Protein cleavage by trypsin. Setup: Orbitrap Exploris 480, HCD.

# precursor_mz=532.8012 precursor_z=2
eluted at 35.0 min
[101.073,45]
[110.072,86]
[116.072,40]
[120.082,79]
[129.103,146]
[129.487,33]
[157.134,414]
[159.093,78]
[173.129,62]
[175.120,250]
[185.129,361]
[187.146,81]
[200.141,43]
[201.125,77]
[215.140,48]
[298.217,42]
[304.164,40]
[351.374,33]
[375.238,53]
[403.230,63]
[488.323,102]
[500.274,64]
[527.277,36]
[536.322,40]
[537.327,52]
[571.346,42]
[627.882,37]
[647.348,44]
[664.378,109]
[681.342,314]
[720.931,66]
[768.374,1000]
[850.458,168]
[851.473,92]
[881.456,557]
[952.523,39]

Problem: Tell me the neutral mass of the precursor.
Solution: Result 1063.588 Da; calc: (m/z − 1.00728) × 2.

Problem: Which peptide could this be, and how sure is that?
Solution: LTWQTFLR
Chance of being right: 0.98

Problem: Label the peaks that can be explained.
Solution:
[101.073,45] [Imm-Q]
[110.072,86] [?]
[116.072,40] [?]
[120.082,79] [Imm-F]
[129.103,146] [?]
[129.487,33] [?]
[157.134,414] [?]
[159.093,78] [Imm-W]
[173.129,62] [?]
[175.120,250] [y1]
[185.129,361] [?]
[187.146,81] [a2]
[200.141,43] [?]
[201.125,77] [?]
[215.140,48] [b2]
[298.217,42] [?]
[304.164,40] [?]
[351.374,33] [?]
[375.238,53] [?]
[403.230,63] [?]
[488.323,102] [?]
[500.274,64] [?]
[527.277,36] [?]
[536.322,40] [y4]
[537.327,52] [?]
[571.346,42] [?]
[627.882,37] [?]
[647.348,44] [?]
[664.378,109] [y5]
[681.342,314] [?]
[720.931,66] [?]
[768.374,1000] [?]
[850.458,168] [y6]
[851.473,92] [?]
[881.456,557] [?]
[952.523,39] [?]
Looks chimeric with: ALISFMLDR, 2+, precursor 533.30. Ions: b2 185.129, y3 403.230, y5 681.342, y6 768.374, y7 881.456